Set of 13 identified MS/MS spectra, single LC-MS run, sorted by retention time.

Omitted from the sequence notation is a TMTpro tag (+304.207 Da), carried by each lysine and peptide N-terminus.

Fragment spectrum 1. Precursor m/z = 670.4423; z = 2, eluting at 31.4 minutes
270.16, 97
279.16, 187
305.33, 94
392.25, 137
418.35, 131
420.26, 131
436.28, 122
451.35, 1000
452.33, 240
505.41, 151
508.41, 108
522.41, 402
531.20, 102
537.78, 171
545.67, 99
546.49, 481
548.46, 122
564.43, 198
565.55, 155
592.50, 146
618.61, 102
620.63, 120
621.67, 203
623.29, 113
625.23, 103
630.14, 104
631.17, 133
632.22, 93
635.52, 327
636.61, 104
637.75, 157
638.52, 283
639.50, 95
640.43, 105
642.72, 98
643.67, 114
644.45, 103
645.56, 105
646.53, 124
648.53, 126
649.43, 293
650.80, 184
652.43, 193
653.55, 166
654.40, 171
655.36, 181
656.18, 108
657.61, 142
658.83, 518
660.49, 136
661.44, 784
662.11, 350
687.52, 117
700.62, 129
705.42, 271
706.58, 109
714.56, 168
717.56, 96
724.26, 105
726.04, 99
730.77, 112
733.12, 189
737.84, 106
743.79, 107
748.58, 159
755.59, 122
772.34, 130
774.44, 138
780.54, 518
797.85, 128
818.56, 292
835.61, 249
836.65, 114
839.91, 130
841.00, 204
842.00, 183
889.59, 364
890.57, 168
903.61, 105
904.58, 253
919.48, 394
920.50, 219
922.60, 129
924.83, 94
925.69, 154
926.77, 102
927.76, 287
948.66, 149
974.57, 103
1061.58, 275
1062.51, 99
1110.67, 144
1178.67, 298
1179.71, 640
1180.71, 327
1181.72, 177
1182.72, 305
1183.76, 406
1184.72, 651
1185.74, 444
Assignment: SLSLLAK
Probability: 0.95
Competing matches: n/a
Assigned peaks: 451.35 is y1 | 522.41 is y2 | 635.52 is y3 | 748.58 is y4 | 835.61 is y5 | 418.35 is y5^2+ | 948.66 is y6 | 392.25 is b1 | 505.41 is b2 | 592.50 is b3 | 705.42 is b4 | 818.56 is b5 | 889.59 is b6 | 564.43 is a3 | 661.44 is p-H2O^2+ | 452.33 is y1 M+1 | 636.61 is y3 M+1 | 706.58 is b4 M+1 | 836.65 is y5 M+1 | 890.57 is b6 M+1

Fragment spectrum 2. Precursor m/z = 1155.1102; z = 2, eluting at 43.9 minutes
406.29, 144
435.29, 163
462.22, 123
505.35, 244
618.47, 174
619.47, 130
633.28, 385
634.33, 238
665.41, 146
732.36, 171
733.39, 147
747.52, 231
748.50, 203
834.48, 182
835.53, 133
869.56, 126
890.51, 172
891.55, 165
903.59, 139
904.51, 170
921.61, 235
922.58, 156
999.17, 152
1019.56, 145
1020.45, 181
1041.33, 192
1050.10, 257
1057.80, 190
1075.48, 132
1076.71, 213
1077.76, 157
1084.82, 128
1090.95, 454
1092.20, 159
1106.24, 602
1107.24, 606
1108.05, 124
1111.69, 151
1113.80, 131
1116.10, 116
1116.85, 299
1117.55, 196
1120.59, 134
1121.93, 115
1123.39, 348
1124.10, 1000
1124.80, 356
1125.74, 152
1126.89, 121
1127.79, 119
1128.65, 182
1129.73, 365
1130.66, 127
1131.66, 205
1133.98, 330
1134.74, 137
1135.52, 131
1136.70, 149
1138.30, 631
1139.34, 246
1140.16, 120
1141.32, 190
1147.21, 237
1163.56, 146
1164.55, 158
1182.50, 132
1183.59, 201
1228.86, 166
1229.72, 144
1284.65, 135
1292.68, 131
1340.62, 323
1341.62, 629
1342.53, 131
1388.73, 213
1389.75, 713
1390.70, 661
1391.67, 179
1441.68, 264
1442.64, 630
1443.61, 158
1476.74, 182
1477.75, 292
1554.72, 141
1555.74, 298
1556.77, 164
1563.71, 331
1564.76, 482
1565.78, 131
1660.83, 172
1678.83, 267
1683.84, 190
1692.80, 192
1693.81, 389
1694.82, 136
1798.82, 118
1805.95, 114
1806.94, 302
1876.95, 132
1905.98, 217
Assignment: TVIESSPESPVTITEPYR
Probability: 0.90
Competing matches: n/a
Assigned peaks: 435.29 is y3 | 665.41 is y5 | 1075.48 is y9 | 1388.73 is y12 | 406.29 is b1 | 505.35 is b2 | 618.47 is b3 | 747.52 is b4 | 834.48 is b5 | 921.61 is b6 | 903.59 is b6-H2O | 1129.73 is b8-H2O | 922.58 is b6 M+1 | 1130.66 is b8-H2O M+1

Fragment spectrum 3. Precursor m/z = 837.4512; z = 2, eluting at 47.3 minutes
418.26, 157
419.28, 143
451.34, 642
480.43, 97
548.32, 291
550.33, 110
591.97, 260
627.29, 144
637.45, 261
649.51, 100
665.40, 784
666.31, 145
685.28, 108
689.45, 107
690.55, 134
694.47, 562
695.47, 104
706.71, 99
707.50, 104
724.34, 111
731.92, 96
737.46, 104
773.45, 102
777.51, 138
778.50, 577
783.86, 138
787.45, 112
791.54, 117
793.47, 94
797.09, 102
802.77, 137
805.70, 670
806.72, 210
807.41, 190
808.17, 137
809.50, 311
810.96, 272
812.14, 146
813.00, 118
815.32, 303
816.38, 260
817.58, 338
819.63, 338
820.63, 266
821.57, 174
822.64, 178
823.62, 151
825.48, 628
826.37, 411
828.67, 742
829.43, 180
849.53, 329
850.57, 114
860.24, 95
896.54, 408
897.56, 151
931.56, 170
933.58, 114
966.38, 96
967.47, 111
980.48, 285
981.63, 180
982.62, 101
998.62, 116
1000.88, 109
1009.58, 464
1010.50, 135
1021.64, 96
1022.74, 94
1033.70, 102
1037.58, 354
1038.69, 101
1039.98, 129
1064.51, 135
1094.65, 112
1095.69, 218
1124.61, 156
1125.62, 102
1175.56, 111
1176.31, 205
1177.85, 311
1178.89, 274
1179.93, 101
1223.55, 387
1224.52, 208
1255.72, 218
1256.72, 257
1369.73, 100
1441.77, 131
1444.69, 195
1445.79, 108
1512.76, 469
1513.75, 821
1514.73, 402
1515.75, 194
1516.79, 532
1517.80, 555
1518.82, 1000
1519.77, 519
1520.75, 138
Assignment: NMDIAMGWK
Probability: 0.99
Competing matches: n/a
Assigned peaks: 451.34 is y1 | 637.45 is y2 | 694.47 is y3 | 825.48 is y4 | 896.54 is y5 | 1009.58 is y6 | 1124.61 is y7 | 1255.72 is y8 | 419.28 is b1 | 550.33 is b2 | 665.40 is b3 | 778.50 is b4 | 849.53 is b5 | 980.48 is b6 | 1037.58 is b7 | 1223.55 is b8 | 828.67 is p-H2O^2+ | 666.31 is b3 M+1 | 695.47 is y3 M+1 | 826.37 is y4 M+1 | 850.57 is b5 M+1 | 897.56 is y5 M+1 | 981.63 is b6 M+1 | 1010.50 is y6 M+1 | 1038.69 is b7 M+1 | 1125.62 is y7 M+1 | 1224.52 is b8 M+1

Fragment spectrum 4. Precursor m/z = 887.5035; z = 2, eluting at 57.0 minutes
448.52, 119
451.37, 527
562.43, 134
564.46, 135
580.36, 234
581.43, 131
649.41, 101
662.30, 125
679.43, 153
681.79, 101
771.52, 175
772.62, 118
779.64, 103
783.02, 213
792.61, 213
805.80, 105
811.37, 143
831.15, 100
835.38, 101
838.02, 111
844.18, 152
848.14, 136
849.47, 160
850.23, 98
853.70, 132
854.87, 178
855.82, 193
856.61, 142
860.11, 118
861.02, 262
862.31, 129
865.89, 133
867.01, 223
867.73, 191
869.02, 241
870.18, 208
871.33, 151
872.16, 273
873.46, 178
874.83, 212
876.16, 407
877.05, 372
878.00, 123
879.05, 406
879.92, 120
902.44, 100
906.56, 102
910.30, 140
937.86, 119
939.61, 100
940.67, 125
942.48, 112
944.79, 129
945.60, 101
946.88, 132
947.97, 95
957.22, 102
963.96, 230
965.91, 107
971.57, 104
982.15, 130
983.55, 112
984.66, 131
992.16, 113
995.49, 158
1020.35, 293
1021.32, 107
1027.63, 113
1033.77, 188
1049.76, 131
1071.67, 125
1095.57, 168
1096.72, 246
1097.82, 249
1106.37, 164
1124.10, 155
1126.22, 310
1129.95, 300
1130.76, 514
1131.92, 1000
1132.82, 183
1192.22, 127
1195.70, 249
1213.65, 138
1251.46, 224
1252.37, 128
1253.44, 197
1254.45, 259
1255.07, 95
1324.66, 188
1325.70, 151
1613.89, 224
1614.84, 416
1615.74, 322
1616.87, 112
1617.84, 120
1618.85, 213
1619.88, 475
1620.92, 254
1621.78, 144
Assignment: AGESWFLVEK
Probability: 0.90
Competing matches: n/a
Assigned peaks: 451.37 is y1 | 580.36 is y2 | 679.43 is y3 | 792.61 is y4 | 939.61 is y5 | 649.41 is b4 | 835.38 is b5 | 1095.57 is b7 | 562.43 is b3 or y2-H2O

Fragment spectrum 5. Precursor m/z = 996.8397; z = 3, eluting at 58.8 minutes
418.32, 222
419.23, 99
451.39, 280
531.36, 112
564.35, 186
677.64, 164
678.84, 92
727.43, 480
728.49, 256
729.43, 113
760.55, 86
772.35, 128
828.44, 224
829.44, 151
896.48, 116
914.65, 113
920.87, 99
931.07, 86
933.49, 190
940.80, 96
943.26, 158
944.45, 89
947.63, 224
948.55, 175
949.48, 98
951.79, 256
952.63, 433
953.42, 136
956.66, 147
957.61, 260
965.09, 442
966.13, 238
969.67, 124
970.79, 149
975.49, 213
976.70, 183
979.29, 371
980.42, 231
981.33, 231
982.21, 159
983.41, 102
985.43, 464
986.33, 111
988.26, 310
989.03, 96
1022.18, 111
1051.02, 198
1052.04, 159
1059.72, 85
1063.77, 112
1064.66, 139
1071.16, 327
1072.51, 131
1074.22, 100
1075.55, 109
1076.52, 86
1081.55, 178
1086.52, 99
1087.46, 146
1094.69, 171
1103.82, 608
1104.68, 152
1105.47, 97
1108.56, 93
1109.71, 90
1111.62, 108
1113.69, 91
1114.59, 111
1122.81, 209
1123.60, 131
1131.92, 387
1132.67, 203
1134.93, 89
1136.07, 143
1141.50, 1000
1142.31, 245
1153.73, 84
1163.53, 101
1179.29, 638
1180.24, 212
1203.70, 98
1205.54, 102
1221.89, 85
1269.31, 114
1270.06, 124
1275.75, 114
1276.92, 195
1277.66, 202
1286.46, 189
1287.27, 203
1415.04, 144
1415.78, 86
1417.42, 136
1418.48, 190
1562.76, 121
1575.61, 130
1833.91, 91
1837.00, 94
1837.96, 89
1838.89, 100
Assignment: IIEDGDGAGAGTTVNNLEETPVIENR
Probability: 0.90
Competing matches: n/a
Assigned peaks: 727.43 is y6 | 828.44 is y7 | 1086.52 is y9 | 947.63 is b6 | 1075.55 is b8 | 1132.67 is b9 | 1203.70 is b10 | 1131.92 is b20^2+ | 1114.59 is b9-H2O | 418.32 is y3 or b1 | 531.36 is y4 or b2 | 957.61 is y8 or y18^2+ | 1286.46 is b23^2+ or y25^2+ | 728.49 is y6 M+1 | 829.44 is y7 M+1 | 1076.52 is b8 M+1

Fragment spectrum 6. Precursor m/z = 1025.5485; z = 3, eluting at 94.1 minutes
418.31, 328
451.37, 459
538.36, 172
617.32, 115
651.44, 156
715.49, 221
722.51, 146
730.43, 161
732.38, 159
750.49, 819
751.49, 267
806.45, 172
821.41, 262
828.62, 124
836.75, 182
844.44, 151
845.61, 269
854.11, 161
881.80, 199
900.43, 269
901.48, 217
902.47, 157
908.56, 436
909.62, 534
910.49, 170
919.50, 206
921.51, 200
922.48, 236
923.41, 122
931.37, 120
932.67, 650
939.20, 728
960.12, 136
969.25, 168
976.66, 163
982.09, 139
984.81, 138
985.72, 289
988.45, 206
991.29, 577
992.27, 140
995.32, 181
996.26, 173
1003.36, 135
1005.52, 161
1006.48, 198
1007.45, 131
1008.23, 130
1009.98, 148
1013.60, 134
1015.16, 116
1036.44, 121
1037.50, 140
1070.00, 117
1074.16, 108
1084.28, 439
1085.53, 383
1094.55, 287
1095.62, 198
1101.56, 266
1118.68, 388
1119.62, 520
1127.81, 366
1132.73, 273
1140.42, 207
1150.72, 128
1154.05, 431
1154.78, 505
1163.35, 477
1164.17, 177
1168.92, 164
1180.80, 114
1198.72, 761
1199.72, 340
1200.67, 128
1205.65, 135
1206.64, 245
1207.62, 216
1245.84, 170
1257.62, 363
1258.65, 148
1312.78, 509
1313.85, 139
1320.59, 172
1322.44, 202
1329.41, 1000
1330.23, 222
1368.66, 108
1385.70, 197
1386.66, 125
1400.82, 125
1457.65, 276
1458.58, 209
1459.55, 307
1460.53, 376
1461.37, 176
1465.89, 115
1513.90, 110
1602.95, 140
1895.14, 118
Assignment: LPAELQELPGLSHQYWSAPSDK
Probability: 0.99
Competing matches: n/a
Assigned peaks: 451.37 is y1 | 750.49 is y4 | 821.41 is y5 | 908.56 is y6 | 1094.55 is y7 | 1257.62 is y8 | 1385.70 is y9 | 939.20 is y14^2+ | 1329.41 is y21^2+ | 418.31 is b1 | 715.49 is b4 | 828.62 is b5 | 1198.72 is b8 | 1465.89 is b11 | 845.61 is b13^2+ | 909.62 is b14^2+ | 991.29 is b15^2+ | 1084.28 is b16^2+ | 1127.81 is b17^2+ | 1163.35 is b18^2+ | 1312.78 is b21^2+ | 1368.66 is y9-NH3 | 982.09 is b15-H2O^2+ | 1118.68 is b17-H2O^2+ | 1180.80 is y18^2+ or b8-H2O | 751.49 is y4 M+1 | 1095.62 is y7 M+1 | 1199.72 is b8 M+1 | 1258.65 is y8 M+1 | 1386.66 is y9 M+1

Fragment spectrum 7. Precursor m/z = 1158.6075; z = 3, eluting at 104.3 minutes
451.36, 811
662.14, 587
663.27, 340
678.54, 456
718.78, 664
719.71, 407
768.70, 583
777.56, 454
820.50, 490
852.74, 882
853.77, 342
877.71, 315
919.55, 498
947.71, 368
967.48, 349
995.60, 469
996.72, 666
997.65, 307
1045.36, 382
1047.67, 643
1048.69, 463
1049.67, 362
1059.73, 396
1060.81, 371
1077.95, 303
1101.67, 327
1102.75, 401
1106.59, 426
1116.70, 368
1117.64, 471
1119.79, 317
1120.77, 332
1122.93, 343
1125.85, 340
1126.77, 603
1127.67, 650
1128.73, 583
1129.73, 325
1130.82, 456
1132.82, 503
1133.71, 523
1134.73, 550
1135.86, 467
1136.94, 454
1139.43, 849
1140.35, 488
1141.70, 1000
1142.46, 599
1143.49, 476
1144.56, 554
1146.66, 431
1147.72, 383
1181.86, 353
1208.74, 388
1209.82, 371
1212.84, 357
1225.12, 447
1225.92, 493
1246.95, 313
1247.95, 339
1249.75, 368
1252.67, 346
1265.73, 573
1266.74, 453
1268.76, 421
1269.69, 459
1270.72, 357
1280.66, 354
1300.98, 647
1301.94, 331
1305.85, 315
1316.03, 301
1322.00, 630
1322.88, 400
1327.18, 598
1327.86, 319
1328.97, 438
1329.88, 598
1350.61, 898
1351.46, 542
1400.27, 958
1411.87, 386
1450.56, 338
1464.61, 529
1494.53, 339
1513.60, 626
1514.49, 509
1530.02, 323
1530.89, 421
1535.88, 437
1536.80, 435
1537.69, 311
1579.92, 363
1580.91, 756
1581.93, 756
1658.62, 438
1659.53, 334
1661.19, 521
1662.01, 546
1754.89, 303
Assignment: TPGESSAISMGIVSVSSPDVSSVSELTNK
Probability: 0.90
Competing matches: n/a
Assigned peaks: 451.36 is y1 | 995.60 is y6 | 1181.86 is y8 | 1268.76 is y9 | 1579.92 is y12 | 877.71 is y14^2+ | 1047.67 is b8 | 1134.73 is b9 | 1265.73 is b10 | 996.72 is b18^2+ | 1048.69 is b8 M+1 | 1135.86 is b9 M+1 | 1266.74 is b10 M+1

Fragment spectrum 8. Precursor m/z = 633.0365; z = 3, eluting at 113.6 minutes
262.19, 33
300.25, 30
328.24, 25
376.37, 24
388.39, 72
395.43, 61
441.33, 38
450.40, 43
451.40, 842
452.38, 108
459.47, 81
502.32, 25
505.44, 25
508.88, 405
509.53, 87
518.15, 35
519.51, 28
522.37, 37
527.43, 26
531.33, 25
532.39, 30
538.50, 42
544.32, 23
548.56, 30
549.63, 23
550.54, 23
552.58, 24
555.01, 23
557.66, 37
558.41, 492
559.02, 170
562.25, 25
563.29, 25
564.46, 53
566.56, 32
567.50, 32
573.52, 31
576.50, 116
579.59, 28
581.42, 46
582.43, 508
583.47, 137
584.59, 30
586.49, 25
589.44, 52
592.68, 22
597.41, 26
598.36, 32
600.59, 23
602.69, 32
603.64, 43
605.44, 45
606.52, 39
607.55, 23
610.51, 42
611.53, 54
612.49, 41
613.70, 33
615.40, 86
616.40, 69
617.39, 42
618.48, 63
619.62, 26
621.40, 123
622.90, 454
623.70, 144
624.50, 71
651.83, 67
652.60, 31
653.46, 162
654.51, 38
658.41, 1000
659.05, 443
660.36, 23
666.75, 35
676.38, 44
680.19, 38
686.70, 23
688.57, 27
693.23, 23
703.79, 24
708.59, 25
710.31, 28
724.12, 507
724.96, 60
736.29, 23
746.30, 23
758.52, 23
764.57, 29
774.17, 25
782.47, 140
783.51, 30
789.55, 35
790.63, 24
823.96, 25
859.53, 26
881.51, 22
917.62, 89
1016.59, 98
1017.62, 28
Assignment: EELLQVVEAMK
Probability: 0.99
Competing matches: n/a
Assigned peaks: 451.40 is y1 | 582.43 is y2 | 653.46 is y3 | 782.47 is y4 | 881.51 is y5 | 563.29 is b2 | 676.38 is b3 | 789.55 is b4 | 917.62 is b5 | 459.47 is b5^2+ | 1016.59 is b6 | 508.88 is b6^2+ | 558.41 is b7^2+ | 622.90 is b8^2+ | 724.12 is b10^2+ | 658.41 is b9^2+ or b3-H2O | 452.38 is y1 M+1 | 583.47 is y2 M+1 | 654.51 is y3 M+1 | 783.51 is y4 M+1 | 1017.62 is b6 M+1

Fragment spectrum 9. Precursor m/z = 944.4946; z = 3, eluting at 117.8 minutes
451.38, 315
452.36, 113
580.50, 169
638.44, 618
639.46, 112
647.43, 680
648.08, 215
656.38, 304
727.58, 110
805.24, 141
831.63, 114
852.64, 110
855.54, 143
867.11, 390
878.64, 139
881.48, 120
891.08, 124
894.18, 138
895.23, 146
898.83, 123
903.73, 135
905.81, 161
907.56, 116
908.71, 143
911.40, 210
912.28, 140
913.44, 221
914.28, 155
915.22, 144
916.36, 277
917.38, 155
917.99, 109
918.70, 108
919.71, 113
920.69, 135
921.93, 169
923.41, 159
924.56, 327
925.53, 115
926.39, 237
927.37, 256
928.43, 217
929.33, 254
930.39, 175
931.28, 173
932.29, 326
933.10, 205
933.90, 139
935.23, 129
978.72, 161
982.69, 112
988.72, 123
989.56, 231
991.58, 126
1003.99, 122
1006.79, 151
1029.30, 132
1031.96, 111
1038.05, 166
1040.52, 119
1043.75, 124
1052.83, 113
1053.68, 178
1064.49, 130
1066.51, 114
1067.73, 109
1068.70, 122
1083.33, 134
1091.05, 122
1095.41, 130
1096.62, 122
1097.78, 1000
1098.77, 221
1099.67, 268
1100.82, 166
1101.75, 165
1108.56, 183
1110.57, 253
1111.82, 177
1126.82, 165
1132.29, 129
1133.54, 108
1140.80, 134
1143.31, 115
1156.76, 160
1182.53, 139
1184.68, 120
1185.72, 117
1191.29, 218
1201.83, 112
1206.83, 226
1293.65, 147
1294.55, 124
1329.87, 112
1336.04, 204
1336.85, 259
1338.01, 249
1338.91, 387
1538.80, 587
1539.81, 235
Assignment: FADTRPWDPLNDMIQFEK
Probability: 0.99
Competing matches: n/a
Assigned peaks: 451.38 is y1 | 580.50 is y2 | 727.58 is y3 | 855.54 is y4 | 1099.67 is y6 | 1538.80 is y10 | 920.69 is y12^2+ | 1097.78 is y15^2+ | 638.44 is b3 | 1293.65 is b8 | 647.43 is b8^2+ | 867.11 is b12^2+ | 932.29 is b13^2+ | 1126.82 is b16^2+ | 639.46 is b3 M+1 | 1100.82 is y6 M+1 | 1294.55 is b8 M+1 | 1539.81 is y10 M+1

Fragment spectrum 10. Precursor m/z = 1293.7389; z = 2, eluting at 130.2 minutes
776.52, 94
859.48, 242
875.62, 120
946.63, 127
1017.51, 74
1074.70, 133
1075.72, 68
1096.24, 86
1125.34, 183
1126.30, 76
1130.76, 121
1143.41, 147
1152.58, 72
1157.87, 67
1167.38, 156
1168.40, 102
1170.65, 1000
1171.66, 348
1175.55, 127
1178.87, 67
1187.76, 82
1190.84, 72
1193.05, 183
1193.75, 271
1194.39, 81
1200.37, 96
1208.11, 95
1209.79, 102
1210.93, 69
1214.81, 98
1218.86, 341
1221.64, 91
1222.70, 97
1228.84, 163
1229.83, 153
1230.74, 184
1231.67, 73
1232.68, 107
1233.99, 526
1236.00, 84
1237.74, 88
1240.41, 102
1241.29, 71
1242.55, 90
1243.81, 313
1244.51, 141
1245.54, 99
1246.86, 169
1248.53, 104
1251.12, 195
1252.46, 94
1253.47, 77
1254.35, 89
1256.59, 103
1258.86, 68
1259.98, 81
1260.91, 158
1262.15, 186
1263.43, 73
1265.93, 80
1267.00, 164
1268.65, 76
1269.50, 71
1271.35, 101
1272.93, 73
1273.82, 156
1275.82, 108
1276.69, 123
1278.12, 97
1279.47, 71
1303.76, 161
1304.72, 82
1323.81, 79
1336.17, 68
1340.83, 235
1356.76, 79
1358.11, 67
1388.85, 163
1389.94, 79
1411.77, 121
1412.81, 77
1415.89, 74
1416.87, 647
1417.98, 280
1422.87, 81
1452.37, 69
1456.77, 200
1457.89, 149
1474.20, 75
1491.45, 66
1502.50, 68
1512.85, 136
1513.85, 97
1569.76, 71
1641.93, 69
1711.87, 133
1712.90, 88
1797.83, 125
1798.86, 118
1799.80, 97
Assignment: IASSIVAQTAGIPTLPWSGSGLR
Probability: 0.90
Competing matches: n/a
Assigned peaks: 859.48 is y8 | 1170.65 is y11 | 1340.83 is y13 | 1411.77 is y14 | 1512.85 is y15 | 1711.87 is y17 | 776.52 is b5 | 875.62 is b6 | 946.63 is b7 | 1074.70 is b8 | 1246.86 is b10 | 1303.76 is b11 | 1416.87 is b12 | 1152.58 is y11-H2O | 1323.81 is y13-NH3 | 1228.84 is b10-H2O | 1218.86 is a10 | 1275.82 is a11 | 1075.72 is b8 M+1 | 1171.66 is y11 M+1 | 1304.72 is b11 M+1 | 1412.81 is y14 M+1 | 1417.98 is b12 M+1 | 1712.90 is y17 M+1

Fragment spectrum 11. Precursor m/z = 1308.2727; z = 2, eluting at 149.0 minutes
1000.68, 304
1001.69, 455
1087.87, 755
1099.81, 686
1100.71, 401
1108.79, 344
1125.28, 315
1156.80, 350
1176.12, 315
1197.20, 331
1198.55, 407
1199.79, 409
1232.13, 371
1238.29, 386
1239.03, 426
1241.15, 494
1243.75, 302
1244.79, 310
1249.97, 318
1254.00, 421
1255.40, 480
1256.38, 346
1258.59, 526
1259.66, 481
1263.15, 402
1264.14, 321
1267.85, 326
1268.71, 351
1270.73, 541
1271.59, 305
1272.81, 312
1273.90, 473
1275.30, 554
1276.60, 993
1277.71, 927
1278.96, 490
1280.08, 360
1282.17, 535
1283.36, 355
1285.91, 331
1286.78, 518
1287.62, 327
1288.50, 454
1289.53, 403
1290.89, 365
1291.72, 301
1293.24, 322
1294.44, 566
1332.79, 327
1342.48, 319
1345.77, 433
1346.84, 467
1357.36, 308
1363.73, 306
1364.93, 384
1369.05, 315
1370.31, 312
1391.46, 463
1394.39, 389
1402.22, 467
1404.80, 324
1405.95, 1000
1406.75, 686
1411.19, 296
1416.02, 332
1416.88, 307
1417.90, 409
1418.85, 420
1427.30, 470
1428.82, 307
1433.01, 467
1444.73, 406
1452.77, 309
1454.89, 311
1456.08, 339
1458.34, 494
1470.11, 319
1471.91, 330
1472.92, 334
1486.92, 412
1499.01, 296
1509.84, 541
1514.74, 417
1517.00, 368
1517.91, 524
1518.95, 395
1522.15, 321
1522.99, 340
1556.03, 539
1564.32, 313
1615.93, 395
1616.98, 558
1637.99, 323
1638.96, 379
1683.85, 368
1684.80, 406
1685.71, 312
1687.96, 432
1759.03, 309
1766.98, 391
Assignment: LKQEYFVVAATLQDIIR
Probability: 0.90
Competing matches: n/a
Assigned peaks: 1000.68 is y9 | 1198.55 is y11 | 1345.77 is y12 | 1637.99 is y14 | 1270.73 is b5 | 1417.90 is b6 | 1517.00 is b7 | 1615.93 is b8 | 1499.01 is b7-H2O | 1099.81 is y10 or y16^2+ | 1271.59 is b5 M+1 | 1418.85 is b6 M+1 | 1638.96 is y14 M+1

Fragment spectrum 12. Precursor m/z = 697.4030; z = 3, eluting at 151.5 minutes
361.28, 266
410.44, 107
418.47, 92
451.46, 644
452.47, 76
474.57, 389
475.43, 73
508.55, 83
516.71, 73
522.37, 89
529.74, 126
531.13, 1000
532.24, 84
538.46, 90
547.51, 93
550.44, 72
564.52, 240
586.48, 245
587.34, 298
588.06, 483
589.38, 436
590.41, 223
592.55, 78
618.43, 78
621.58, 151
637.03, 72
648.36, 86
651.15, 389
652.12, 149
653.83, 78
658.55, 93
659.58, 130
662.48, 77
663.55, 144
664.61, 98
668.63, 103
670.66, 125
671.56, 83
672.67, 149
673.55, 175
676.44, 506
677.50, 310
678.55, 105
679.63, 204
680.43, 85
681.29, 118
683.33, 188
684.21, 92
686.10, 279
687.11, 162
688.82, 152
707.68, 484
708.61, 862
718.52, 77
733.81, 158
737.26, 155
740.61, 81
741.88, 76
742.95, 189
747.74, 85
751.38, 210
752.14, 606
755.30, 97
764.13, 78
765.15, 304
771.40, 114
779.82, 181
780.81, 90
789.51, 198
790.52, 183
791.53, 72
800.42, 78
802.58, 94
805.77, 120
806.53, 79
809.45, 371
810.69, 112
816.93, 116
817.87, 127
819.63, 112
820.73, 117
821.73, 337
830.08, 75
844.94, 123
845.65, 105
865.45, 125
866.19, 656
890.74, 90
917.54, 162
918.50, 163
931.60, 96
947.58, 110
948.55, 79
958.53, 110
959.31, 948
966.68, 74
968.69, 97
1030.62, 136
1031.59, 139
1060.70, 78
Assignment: LSSVQQILQLSDLWR
Probability: 0.90
Competing matches: n/a
Assigned peaks: 361.28 is y2 | 589.38 is y4 | 676.44 is y5 | 789.51 is y6 | 917.54 is y7 | 1030.62 is y8 | 592.55 is b3 | 819.63 is b5 | 947.58 is b6 | 1060.70 is b7 | 531.13 is b7^2+ | 809.45 is b12^2+ | 802.58 is b5-NH3 | 663.55 is a4 | 590.41 is y4 M+1 | 948.55 is b6 M+1

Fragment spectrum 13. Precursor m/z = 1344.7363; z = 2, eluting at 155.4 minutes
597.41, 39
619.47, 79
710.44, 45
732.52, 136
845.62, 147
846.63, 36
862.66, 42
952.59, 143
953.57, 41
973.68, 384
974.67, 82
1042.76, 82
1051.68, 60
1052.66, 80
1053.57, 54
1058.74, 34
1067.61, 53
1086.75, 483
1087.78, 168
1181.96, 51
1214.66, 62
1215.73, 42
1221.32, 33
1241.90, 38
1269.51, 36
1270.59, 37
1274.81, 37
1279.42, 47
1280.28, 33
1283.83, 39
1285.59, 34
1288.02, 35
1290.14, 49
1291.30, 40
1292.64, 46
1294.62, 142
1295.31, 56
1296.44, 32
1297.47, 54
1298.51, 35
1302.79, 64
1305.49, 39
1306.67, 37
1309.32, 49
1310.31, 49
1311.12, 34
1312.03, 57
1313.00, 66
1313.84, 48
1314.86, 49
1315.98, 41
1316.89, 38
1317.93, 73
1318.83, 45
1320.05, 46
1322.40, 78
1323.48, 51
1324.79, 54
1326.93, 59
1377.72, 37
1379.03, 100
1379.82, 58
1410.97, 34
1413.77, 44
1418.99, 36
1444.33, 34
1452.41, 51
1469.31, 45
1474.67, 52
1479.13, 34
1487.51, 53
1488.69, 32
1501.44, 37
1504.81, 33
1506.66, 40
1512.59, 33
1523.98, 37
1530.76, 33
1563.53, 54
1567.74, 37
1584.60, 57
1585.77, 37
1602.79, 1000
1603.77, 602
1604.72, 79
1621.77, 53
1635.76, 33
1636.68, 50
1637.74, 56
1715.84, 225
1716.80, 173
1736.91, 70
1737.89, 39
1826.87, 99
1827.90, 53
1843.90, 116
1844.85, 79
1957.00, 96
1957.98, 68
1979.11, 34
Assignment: VTNLLQLPQYFDLEIYTTGR
Probability: 0.90
Competing matches: n/a
Assigned peaks: 597.41 is y5 | 710.44 is y6 | 952.59 is y8 | 1067.61 is y9 | 1214.66 is y10 | 1377.72 is y11 | 1602.79 is y13 | 1715.84 is y14 | 1843.90 is y15 | 1957.00 is y16 | 619.47 is b3 | 732.52 is b4 | 845.62 is b5 | 973.68 is b6 | 1086.75 is b7 | 1979.11 is b14 | 1826.87 is y15-NH3 | 1058.74 is a7 | 1283.83 is a9 | 846.63 is b5 M+1 | 953.57 is y8 M+1 | 974.67 is b6 M+1 | 1087.78 is b7 M+1 | 1215.73 is y10 M+1 | 1603.77 is y13 M+1 | 1716.80 is y14 M+1 | 1827.90 is y15-NH3 M+1 | 1844.85 is y15 M+1 | 1957.98 is y16 M+1

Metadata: The sample comes from Homo sapiens. HEK293T cells were subjected to Torin1 treatment or withdrawal of single amino acids, and newly synthesized proteins were labelled with azidohomoalanine, enriched on streptavidin and quantified by TMTpro 16plex. Experimental condition: strain: HEK293T; material: cultured cells; extract: AHA-labelled newly synthesized proteins, streptavidin enrichment. The protease here was trypsin. Setup: Orbitrap Fusion Lumos, CID. The fragment scans are low resolution (about ±0.5 m/z).